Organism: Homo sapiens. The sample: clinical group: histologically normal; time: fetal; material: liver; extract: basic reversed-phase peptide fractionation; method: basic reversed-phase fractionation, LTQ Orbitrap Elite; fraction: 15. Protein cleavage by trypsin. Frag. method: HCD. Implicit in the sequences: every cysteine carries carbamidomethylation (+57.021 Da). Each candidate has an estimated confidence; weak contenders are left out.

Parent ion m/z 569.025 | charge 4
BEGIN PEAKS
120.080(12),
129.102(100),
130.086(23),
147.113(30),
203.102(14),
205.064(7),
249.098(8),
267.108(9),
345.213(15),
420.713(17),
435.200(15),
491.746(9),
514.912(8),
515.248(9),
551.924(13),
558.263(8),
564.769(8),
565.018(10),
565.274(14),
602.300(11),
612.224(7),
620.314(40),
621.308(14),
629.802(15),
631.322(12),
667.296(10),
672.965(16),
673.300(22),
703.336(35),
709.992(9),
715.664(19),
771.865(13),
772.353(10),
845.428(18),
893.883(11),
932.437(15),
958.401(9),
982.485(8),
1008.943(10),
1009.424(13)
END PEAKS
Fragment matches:
147.113 → y1
345.213 → y3
602.300 → y5
845.428 → y7
982.485 → y8
491.746 → y8^2
629.802 → y10^2
703.336 → y11^2
771.865 → y12^2
514.912 → y12^3
1008.943 → y16^2
672.965 → y16^3
715.664 → y17^3
129.102 → b2^2
130.086 → y1-NH3
564.769 → parent-NH3^4
249.098 → int. EH-H2O
267.108 → int. EH
120.080 → F immonium
515.248 → y12^3 iso1
565.018 → parent-NH3^4 iso1
565.274 → parent-NH3^4 iso2
673.300 → y16^3 iso1
Putative peptide: KKTEDEHFEFHSRPCPTK
Conf.: 99%
Modifications: only the fixed ones
Monoisotopic mass: 2272.0695 Da
Share of listed intensity explained: 65%
Bond coverage: 10 of 17
From protein: Targeting protein for Xklp2 (TPX2, Q9ULW0)
Protein's organism: Homo sapiens
Residues the ladder does not order: T3-E6, E9-F10, S12-R13, P14-C15, P16-T17